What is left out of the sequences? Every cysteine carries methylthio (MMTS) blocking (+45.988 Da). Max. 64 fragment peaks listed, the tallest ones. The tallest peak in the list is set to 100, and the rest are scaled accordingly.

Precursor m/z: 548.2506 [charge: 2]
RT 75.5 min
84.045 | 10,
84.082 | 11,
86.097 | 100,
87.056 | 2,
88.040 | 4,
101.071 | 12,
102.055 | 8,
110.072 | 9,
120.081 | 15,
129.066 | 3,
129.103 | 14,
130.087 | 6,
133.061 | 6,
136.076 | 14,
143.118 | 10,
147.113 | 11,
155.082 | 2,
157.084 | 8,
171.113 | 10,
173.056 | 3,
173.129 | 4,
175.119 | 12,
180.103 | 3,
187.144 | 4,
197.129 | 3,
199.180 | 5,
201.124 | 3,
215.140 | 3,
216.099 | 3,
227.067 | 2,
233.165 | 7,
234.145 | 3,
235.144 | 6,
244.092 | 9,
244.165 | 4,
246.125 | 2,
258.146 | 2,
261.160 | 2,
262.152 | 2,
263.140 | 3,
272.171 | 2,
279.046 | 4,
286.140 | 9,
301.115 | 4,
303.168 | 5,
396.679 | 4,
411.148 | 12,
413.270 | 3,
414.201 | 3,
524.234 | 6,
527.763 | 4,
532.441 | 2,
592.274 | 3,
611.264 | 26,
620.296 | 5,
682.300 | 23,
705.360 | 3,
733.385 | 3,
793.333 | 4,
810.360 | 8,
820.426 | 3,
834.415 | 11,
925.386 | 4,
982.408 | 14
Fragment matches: 175.119 (y1 +R), 411.148 (y3 +SC), 524.234 (y4 +I), 611.264 (y5 +S), 682.300 (y6 +A), 810.360 (y7 +Q), 925.386 (y8 +D), 982.408 (y9 +G), 171.113 (b2 +LG), 286.140 (b3 +D), 414.201 (b4 +Q), 793.333 (y7-NH3), 396.679 (y7-H2O++), 143.118 (a2), 258.146 (a3), 173.056 (int(GD)), 173.129 (int(SI-CO)), 201.124 (int(SI)), 216.099 (int(DQ-CO)), 244.092 (int(DQ)), 301.115 (int(GDQ)), 84.045 (imm Q-NH3), 86.097 (imm L/I), 88.040 (imm D), 101.071 (imm Q)
Proposed sequence: LGDQASISCR, 0.99
Mods: only the fixed ones | Calculated monoisotopic mass: 1094.4849 Da | Precursor mass error: +1.6 ppm | Intensity explained: 59% | Backbone bonds with an ion: 8 of 9 | Observed mass: 1094.487 Da | Residues the ladder does not order: S8-C9

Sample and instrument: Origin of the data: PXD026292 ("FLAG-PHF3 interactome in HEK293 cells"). Species of origin: Homo sapiens. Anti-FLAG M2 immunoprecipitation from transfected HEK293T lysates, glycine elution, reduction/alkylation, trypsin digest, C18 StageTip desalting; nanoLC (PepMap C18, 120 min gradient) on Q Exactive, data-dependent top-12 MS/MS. Conditions of this sample: strain: HEK293T; material: cells (anti-FLAG immunoprecipitate); treatment: empty vector control; time: 48 h after transfection; extract: glycine eluate, trypsin digest. Digestion of the proteins employed trypsin. Spectra were acquired by HCD fragmentation; the instrument was Q Exactive.